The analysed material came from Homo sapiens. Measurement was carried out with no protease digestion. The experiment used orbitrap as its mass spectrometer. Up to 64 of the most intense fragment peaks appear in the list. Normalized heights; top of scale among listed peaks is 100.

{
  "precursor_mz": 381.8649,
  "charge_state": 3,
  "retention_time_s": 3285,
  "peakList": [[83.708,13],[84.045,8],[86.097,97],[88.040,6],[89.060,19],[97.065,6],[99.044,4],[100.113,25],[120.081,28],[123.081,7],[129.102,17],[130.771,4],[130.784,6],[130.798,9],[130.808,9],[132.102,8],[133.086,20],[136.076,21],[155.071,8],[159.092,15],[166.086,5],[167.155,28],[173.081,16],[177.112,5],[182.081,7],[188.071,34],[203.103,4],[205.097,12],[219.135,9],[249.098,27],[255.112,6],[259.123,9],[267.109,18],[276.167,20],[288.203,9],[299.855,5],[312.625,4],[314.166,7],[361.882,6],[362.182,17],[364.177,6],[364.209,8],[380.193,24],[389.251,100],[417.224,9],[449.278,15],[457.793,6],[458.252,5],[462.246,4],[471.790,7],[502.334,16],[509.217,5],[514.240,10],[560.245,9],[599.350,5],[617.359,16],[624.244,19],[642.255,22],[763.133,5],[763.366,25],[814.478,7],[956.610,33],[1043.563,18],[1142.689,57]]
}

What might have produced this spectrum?
EHIM(+15.99)DLTRL [confident, 99%]

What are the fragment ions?
84.05 (immonium E-H2O) | 86.10 (immonium L/I) | 88.04 (immonium D) | 132.10 (y1) | 249.10 (b2-H2O) | 255.11 (b4-H2O²⁺) | 267.11 (b2) | 288.20 (y2) | 312.63 (b5-H2O²⁺) | 362.18 (b3-H2O) | 380.19 (b3) | 389.25 (y3) | 502.33 (y4) | 509.22 (b4-H2O) | 599.35 (y5-H2O) | 617.36 (y5) | 624.24 (b5-H2O) | 642.26 (b5)

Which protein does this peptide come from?
Cytoplasmic dynein 1 heavy chain 1 (DYNC1H1, Q14204), residues 2444 to 2452.

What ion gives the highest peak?
m/z 389.251 is due to y3, that is, the last 3 residues (TRL), charge 1+.